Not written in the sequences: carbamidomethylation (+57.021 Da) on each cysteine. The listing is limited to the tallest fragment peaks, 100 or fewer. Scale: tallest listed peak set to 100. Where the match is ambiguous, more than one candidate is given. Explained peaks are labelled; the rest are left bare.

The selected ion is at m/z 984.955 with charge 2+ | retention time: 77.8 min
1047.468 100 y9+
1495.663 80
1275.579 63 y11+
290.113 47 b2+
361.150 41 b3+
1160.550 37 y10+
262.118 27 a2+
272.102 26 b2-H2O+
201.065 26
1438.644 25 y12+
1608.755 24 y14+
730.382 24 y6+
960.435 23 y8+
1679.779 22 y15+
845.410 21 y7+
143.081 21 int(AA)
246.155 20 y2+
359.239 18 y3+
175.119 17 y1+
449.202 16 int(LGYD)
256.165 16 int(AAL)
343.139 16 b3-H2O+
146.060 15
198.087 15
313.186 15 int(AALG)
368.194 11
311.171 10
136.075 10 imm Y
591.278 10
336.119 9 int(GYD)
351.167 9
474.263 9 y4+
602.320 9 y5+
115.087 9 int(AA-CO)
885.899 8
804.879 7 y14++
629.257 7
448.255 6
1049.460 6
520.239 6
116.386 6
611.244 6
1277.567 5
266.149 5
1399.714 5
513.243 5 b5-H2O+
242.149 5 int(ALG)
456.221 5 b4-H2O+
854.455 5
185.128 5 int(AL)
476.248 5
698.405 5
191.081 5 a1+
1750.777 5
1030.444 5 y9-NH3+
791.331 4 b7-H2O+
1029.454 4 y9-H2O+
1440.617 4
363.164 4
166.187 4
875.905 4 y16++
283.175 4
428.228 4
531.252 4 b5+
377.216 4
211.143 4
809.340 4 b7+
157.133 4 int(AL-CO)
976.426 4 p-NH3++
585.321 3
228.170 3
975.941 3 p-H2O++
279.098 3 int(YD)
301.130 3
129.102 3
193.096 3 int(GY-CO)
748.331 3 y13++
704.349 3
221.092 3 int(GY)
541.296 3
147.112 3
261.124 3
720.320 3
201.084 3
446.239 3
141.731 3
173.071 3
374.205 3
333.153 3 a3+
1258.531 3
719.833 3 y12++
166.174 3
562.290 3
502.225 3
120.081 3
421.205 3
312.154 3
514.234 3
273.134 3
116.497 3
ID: W[Dioxidation]AALGYDISDDQQDIAR [0.90]
Mods: dioxidation on W1; Elemental formula: C84H125N23O32; Share of listed intensity explained: 68%; Backbone bonds with an ion: 16 of 16; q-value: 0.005; Measured neutral mass: 1967.895 Da; Order not fixed by the main ion series: none

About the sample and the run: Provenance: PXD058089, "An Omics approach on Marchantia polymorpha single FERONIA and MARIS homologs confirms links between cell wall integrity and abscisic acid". The specimen is from Marchantia polymorpha. Thalli with rhizoids ground, urea/DTT extraction, chloroform-methanol precipitation, trypsin digest; pooled library SCX StageTip fractionation; EASY-nLC 1200 C18 nanoLC, Q Exactive Plus, data-dependent Top15 HCD. Sample conditions: run type: fraction series; material: thallus with rhizoids; pooled conditions: Tak-1, Tak-2, Mpfer-1, Mpmri-1; extract: strong cation exchange fractionation; fraction: SCX fraction 6. Cleaved with trypsin. Instrument used: Q Exactive Plus. Fragmentation used: HCD.